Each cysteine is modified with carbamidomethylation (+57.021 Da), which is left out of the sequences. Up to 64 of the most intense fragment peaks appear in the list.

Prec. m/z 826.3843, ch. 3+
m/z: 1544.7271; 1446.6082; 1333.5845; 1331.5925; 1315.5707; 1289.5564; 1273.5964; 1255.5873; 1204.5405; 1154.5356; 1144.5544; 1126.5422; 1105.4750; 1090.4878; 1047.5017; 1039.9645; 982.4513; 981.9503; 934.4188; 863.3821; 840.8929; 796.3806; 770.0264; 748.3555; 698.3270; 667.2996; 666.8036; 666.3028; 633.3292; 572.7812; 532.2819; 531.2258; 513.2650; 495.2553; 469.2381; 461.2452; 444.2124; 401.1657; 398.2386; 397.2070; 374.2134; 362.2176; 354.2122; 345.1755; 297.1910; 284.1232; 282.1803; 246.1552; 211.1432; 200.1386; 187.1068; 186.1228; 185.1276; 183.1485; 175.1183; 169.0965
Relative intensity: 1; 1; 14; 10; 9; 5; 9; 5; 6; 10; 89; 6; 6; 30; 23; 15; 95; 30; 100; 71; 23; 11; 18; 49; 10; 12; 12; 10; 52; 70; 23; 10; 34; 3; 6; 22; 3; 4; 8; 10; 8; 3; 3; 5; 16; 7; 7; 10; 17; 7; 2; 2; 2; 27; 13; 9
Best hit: PAKTDPADLGDVEPLADDTASQAR plus an aluminium ion in place of three protons (+23.958 Da), site not determined
Probability: 90%
Next best: n/a
Protein match: Uncharacterized protein (MSMEI_5730, I7GFU6)
Taxon: Mycolicibacterium smegmatis
Neutral mass: 2476.131 Da
Peak identities: 169.10 = b2; 175.12 = y1; 183.15 = internal PL-CO; 185.13 = internal LA; 200.14 = internal AK; 211.14 = internal PL; 246.16 = y2; 282.18 = internal PLA; 284.12 = internal DPA; 297.19 = b3; 345.18 = internal KTD; 374.21 = y3; 397.21 = internal PLAD; 398.24 = b4; 401.17 = internal GDVE; 461.25 = y4; 495.26 = b5-H2O; 513.27 = b5; 532.28 = y5; 572.78 = y11^2+; 633.33 = y6; 667.30 = b13^2+; 748.36 = y7; 863.38 = y8; 934.42 = y9; 1047.50 = y10; 1105.48 = b11; 1126.54 = y11-H2O; 1144.55 = y11; 1204.54 = b12; 1255.59 = y12-H2O; 1273.60 = y12; 1315.57 = b13-H2O; 1333.58 = b13

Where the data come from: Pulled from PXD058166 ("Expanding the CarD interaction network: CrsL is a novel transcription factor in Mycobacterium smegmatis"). The analysed material came from Mycolicibacterium smegmatis. Anti-FLAG M2 resin immunoprecipitation from lysates, elution with 3x FLAG peptide, tryptic digestion; nanoLC on Acclaim PepMap100 50 cm column coupled to Orbitrap Fusion Lumos, label-free. Conditions of this sample: material: cells; genotype: CarD-FLAG; treatment: anhydrotetracycline induction; dose: 1 ng/mL anhydrotetracycline; time: exponential phase (6 h); medium: Middlebrook 7H9 with 0.2% glycerol and 0.05% Tween 80; extract: anti-FLAG immunoprecipitation eluate. Proteins were subjected to digestion with trypsin. Instrument = Orbitrap Fusion Lumos; fragmentation = HCD.